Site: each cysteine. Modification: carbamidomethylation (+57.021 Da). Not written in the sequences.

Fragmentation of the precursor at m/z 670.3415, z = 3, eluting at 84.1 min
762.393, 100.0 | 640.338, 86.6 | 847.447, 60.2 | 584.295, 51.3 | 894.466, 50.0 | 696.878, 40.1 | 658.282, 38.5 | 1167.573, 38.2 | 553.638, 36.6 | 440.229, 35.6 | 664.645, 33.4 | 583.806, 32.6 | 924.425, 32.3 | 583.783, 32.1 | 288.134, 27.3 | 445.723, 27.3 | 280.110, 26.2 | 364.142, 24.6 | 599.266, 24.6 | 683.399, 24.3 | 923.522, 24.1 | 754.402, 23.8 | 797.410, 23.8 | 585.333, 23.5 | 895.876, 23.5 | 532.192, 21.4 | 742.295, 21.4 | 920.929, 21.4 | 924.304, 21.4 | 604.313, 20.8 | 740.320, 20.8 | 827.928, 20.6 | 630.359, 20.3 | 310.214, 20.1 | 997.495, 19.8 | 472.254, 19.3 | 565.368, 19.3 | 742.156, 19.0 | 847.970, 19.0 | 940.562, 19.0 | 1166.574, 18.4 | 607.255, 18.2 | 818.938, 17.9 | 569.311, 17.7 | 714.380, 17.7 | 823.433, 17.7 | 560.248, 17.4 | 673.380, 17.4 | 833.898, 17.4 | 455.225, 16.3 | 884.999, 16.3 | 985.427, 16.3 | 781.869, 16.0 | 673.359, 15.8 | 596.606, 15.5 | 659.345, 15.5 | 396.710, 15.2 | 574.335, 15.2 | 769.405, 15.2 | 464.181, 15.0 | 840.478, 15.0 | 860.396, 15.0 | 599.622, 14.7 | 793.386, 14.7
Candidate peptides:
  EWGLMILDEVHTIPAER	favoured, 65%
  EWGLMLLDEVHTIPAER	outside chance, 35%
The I/L forms fit the peaks equally well.
Observed mass: 2008.003 Da
Peak identities (top candidate):
* 472.254 = y4
* 585.333 = y5
* 823.433 = y7
* 1166.574 = y10
* 583.783 = y10(2+)
* 640.338 = y11(2+)
* 696.878 = y12(2+)
* 762.393 = y13(2+)
* 818.938 = y14(2+)
* 847.447 = y15(2+)
* 455.225 = y4-NH3
* 599.266 = b5-H2O
* 288.134 = a2

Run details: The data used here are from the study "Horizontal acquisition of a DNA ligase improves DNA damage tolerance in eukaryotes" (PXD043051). Sample: Adineta vaga. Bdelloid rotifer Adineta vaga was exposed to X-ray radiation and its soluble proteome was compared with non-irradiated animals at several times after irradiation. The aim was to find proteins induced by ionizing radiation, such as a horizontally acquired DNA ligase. Recorded for this sample: material: whole animal soluble protein extract. Protease for the digest: trypsin. Spectra were acquired on timsTOF Pro.